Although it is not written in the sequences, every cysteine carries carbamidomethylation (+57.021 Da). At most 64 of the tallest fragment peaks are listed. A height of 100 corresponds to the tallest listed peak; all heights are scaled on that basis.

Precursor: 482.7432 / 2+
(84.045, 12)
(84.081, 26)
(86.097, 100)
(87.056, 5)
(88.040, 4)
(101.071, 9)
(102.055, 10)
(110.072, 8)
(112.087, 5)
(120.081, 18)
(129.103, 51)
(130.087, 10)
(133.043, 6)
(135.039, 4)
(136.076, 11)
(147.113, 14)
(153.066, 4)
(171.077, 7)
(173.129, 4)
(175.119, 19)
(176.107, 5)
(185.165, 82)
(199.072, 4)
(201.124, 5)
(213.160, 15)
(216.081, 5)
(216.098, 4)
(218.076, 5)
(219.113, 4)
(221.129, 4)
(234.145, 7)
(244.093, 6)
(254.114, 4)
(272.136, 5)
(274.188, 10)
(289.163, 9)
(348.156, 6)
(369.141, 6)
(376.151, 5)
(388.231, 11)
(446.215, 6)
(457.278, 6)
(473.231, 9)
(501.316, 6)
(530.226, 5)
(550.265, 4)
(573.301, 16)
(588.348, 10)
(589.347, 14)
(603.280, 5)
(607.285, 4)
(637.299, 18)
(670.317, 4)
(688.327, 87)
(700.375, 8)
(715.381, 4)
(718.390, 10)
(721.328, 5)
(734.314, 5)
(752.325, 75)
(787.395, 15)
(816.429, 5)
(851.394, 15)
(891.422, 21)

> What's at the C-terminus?
Residue: arginine (R).

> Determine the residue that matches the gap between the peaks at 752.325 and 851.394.
That is a gap of 99.069, so it matches valine (V) (residue mass 99.068).

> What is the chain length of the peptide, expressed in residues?
The peptide is 8 residues long.

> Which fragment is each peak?
y(1) (175.119), y(2) (274.188), y(4) (550.265), y(5) (637.299), y(6) (752.325), y(7) (851.394), b(2) (213.160), y(5)-64 (573.301), y(6)-64 (688.327), y(6)-18 (734.314), y(7)-64 (787.395), a(2) (185.165), int(M[Oxidation]EV) (376.151), Imm-E-18 (84.045), Imm-L/I (86.097), Imm-D (88.040), Imm-E (102.055), Imm-R-17 (112.087)

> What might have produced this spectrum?
* LVDSM[Oxidation]EVR, 0.99

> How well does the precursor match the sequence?
Error in ppm: +2.4 (calculated m/z 482.7420).

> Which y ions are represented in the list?
y1, y2, y4, y5, y6 and y7.

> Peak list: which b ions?
b2.